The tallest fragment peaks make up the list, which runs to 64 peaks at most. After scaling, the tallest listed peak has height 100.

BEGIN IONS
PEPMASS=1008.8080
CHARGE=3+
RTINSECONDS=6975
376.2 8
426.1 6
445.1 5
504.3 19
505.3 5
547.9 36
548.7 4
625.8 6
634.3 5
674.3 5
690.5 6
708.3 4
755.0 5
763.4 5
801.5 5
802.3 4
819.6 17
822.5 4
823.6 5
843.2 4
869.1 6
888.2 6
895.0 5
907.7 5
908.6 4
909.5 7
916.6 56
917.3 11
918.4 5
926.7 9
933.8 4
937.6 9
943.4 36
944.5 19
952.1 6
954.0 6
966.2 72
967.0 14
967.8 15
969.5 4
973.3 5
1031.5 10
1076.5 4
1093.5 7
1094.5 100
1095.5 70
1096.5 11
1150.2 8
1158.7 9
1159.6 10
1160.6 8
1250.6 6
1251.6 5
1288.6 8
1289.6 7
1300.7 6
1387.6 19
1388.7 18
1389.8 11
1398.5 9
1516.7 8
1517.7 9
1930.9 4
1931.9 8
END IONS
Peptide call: TQPVTFDEIQEVEEEGVSPM[Oxidation]EEEK[TMT6plex]
Estimated probability: 99%
Formula: C126[13C]4H203N28[15N]O51S; Cleavages seen: 16 of 23; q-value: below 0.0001; Measured neutral mass: 3023.402 Da
Peak assignments: 376.2 y1 | 426.1 b4 | 504.3 y6^2 | 547.9 y7^2 | 625.8 y9^2 | 634.3 y3 | 674.3 b6 | 690.5 y10^2 | 755.0 y11^2 | 763.4 y4 | 819.6 y12^2 | 823.6 b14^2 | 869.1 y13^2 | 916.6 b16^2 | 966.2 b17^2 | 1031.5 b9 | 1076.5 y7-H2O | 1094.5 y7 | 1095.5 y7 M+1 | 1159.6 b10 | 1160.6 b10 M+1 | 1250.6 y9 | 1288.6 b11 | 1289.6 b11 M+1 | 1387.6 b12 | 1388.7 b12 M+1 | 1398.5 y22^2 | 1516.7 b13 | 1517.7 b13 M+1 | 1930.9 b17

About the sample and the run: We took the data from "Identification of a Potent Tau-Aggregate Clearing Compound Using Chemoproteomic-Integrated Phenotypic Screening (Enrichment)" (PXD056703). Sample species: Homo sapiens. Sample conditions: strain: SH-SY5Y; material: cell lysate; extract: streptavidin enrichment of probe-labelled proteins. Enzymatic digestion was performed using trypsin. Instrument: Orbitrap Fusion Lumos, CID. MS2 resolution: low (0.5 m/z tolerance).